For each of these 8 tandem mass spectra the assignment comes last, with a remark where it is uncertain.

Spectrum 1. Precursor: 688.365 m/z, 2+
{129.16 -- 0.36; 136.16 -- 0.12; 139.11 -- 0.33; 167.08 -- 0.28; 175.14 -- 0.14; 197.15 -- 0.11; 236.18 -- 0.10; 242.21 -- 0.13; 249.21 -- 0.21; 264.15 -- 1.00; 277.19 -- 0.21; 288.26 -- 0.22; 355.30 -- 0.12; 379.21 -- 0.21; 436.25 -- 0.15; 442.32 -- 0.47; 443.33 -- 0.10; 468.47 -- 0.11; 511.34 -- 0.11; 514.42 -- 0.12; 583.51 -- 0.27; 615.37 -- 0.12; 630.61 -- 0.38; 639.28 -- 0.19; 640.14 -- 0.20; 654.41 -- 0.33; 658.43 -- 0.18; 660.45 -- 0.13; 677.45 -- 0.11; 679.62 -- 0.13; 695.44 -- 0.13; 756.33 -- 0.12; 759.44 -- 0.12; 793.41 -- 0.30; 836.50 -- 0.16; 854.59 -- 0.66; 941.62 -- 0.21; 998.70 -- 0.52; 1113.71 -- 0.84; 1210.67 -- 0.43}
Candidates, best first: {"KLLLDPSS(ph)PPTK": "likely, 75%", "KLLLDPS(ph)SPPTK": "long shot, 15%", "KLLLDPSSPPT(ph)K": "long shot, 10%"}
Same sequence; the site is what is uncertain.
Organism: Homo sapiens | Neutral mass: 1374.715 Da
Annotated peaks (best match):
y(4)	442.32
y(1)-18	129.16
y(7)	793.41
b(5)	583.51
prec-98^2	639.28
b(8)-98	836.50
b(2)	242.21
prec-18^2	679.62
y(7)-98	695.44
b(3)	355.30
b(11)^2 or y(11)-18^2	615.37
b(4)	468.47
y(5)-98 or y(9)^2	511.34
y(4) M+1	443.33

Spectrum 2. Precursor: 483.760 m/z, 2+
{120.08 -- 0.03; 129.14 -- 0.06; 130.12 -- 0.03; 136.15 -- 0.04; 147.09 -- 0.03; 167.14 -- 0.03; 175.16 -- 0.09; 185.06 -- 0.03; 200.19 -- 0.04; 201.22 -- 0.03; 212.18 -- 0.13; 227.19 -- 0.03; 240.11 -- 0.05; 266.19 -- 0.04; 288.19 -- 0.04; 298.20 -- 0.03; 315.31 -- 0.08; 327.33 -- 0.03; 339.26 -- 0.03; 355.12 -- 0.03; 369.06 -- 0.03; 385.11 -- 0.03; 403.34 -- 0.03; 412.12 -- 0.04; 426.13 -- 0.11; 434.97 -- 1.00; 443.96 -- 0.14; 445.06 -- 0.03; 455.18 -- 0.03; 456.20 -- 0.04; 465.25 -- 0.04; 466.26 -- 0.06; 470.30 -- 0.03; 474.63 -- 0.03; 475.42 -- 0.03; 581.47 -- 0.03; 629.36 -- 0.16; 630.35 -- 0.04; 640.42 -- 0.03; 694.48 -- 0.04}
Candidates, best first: {"T(ph)RVLEIR": "very likely, 95%"}
PTMs: phosphorylation on T1 | Neutral mass: 965.505 Da
Annotated peaks:
prec-98^2	434.97
y(5)	629.36
y(1)	175.16
b(2)-98	240.11
b(6)-98	694.48
y(5) M+1	630.35
y(2)	288.19
b(3)-98	339.26
b(5)-98	581.47

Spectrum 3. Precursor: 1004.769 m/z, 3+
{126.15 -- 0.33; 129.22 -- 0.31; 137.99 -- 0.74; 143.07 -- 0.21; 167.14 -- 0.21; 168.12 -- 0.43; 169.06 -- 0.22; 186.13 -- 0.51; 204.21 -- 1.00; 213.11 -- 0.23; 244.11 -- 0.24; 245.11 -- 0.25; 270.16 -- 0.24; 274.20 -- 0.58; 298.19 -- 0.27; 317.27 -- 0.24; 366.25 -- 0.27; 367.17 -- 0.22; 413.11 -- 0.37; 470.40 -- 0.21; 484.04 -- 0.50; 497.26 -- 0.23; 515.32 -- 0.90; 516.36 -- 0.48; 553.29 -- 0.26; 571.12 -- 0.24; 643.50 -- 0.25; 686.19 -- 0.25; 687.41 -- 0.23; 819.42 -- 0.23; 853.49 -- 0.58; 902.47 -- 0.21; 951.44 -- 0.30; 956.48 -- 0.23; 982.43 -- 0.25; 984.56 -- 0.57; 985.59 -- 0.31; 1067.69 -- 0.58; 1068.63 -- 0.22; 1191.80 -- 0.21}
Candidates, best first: none found
Neutral mass: 3011.285 Da

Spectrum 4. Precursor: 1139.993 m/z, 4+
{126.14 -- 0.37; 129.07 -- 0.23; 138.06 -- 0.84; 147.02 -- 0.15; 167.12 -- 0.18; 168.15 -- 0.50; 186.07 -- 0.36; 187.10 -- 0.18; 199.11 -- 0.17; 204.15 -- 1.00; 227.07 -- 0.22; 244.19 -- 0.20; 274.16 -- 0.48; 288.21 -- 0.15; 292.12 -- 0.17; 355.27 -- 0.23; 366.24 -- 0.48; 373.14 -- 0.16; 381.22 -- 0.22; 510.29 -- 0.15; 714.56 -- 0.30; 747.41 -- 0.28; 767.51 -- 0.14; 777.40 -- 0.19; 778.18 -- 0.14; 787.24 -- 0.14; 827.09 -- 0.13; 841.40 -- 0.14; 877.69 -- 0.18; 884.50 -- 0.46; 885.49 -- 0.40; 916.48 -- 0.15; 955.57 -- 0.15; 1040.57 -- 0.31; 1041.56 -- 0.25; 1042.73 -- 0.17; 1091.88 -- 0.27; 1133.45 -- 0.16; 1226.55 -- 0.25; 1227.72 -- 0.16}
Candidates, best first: no reliable match
Neutral mass: 4555.943 Da

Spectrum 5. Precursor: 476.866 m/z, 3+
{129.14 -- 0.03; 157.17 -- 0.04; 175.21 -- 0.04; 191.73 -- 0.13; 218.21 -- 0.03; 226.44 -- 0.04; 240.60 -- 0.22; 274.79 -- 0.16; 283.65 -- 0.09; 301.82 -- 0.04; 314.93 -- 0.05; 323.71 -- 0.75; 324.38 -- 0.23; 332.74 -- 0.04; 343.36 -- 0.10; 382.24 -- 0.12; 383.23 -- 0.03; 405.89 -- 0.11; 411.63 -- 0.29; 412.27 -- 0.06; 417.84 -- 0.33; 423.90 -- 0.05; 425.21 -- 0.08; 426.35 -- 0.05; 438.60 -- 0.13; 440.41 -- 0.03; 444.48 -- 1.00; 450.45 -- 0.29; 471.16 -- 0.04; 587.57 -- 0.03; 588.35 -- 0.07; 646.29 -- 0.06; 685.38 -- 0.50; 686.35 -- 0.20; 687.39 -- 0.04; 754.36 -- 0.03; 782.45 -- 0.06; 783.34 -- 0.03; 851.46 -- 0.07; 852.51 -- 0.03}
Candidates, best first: {"RRS(ph)PS(ph)PYYSR": "near certain, 99%"}
PTMs: phosphorylation on S3 and phosphorylation on S5 | Neutral mass: 1427.576 Da
Annotated peaks:
prec-98^3	444.48
b(5)-98^2	323.71
y(5)	685.38
y(6)-18^2	417.84
b(3)^2 or b(4)-98^2	240.60
y(5) M+1	686.35
b(3)-98^2	191.73
b(3)-98	382.24
y(5)^2	343.36
y(3)	425.21
y(4)	588.35
y(7)-98	851.46
b(6)-18^2	412.27
b(5)-98	646.29
y(1)	175.21
prec-18^3	471.16
a(1)	129.14
y(6)-98	754.36
b(3)-98 M+1	383.23

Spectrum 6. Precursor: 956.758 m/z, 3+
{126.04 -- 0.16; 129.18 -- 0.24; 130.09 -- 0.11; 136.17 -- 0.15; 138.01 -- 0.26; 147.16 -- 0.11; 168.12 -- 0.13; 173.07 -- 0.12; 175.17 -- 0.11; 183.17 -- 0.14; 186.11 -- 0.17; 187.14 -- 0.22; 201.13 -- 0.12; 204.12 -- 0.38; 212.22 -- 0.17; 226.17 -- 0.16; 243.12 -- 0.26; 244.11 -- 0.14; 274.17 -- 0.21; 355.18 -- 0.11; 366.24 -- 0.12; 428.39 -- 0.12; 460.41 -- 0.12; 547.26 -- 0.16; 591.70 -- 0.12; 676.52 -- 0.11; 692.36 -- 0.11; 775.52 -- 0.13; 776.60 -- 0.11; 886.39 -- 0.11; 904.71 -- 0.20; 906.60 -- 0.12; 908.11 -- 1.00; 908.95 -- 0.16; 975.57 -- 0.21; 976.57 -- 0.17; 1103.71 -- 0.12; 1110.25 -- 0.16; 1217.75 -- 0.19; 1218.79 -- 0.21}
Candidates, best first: {"QDKSS(ph)GASSES(ph)VQTVNQAEVESLTVK": "long shot, 10%", "QDKS(ph)SGASSES(ph)VQTVNQAEVESLTVK": "long shot, 10%", "QDKSSGAS(ph)SES(ph)VQTVNQAEVESLTVK": "long shot, 10%", "QDKSSGASS(ph)ES(ph)VQTVNQAEVESLTVK": "long shot, 5%"}
Same sequence; the site is what is uncertain.
Neutral mass: 2867.252 Da
Annotated peaks (best match):
y(25)-18^3 or b(25)^3	908.11
y(1)-18	129.18
y(9)	975.57
y(5)^2	274.17
y(11)	1217.75
y(5)	547.26
b(2)-18	226.17
y(7)	775.52
y(4)	460.41
y(10)	1103.71
y(16)^2	906.60
b(3)-17	355.18
y(6)	676.52
y(1)	147.16

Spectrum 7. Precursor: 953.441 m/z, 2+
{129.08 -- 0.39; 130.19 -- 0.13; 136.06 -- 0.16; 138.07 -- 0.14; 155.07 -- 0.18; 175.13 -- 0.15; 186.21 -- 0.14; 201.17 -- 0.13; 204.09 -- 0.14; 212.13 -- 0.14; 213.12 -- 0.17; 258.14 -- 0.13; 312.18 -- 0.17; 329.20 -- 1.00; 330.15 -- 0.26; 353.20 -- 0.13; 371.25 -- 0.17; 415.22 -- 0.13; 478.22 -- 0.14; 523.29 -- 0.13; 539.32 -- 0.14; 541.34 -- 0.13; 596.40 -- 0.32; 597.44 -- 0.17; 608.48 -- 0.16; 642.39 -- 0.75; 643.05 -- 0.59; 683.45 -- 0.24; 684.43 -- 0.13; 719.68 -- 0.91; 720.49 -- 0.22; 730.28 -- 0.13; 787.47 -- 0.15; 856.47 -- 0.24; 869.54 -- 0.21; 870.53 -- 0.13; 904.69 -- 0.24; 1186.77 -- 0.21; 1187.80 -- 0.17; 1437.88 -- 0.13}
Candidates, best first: no confident match
Neutral mass: 1904.867 Da

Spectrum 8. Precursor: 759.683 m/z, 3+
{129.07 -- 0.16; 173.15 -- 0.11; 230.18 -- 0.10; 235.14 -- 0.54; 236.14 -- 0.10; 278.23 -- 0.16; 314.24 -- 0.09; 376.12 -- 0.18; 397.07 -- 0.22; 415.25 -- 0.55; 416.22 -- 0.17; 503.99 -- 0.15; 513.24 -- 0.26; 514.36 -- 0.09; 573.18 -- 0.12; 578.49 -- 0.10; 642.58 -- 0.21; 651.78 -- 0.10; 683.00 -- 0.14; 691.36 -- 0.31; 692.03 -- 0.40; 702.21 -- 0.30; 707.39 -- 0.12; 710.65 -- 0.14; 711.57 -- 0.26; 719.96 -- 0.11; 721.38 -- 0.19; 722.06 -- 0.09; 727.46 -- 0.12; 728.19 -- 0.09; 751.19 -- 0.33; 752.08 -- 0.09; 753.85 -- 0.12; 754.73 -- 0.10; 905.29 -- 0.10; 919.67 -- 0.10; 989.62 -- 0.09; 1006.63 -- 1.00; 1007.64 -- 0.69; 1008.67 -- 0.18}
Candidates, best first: not identified
Neutral mass: 2276.027 Da

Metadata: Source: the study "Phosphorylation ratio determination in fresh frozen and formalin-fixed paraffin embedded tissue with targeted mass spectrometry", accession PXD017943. The sample comes from Homo sapiens. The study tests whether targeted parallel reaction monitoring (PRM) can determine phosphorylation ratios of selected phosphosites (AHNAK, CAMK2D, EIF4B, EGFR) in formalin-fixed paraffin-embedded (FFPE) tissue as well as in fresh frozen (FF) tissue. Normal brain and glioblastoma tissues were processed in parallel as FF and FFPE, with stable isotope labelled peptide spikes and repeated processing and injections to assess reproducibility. Data were collected on Orbitrap Fusion Lumos. Fragment m/z values are accurate only to about 0.5.